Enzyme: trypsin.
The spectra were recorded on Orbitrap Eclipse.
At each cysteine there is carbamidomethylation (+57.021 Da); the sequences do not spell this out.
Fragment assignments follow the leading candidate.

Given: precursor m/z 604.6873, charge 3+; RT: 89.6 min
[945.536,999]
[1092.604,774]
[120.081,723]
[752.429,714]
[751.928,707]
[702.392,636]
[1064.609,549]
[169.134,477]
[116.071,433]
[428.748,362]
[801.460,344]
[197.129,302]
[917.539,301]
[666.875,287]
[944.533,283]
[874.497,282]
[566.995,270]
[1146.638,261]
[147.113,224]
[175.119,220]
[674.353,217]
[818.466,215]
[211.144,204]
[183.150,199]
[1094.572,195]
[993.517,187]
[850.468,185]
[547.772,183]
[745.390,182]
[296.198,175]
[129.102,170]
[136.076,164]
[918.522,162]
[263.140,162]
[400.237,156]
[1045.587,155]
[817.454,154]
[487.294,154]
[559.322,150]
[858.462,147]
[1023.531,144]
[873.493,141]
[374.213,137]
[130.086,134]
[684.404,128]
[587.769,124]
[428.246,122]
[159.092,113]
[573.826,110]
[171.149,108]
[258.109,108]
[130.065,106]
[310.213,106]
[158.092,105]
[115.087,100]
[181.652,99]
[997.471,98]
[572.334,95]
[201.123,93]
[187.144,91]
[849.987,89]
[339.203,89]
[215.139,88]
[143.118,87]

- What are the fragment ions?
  {"129.102": "y1-18", "130.086": "y1-17", "147.113": "y1", "183.150": "a2", "211.144": "b2", "215.139": "y4-17^2", "296.198": "int PVV", "310.213": "b3", "566.995": "y16^3", "573.826": "y10^2", "666.875": "y12^2", "702.392": "y13^2", "751.928": "y14^2", "752.429": "y14^2 13C", "801.460": "y15^2", "818.466": "y7", "849.987": "y16^2", "1045.587": "y9", "1092.604": "b11-17", "1146.638": "y10"}

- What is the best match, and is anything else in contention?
  LPVVASVTNLDKESLVK
Estimated probability: 99%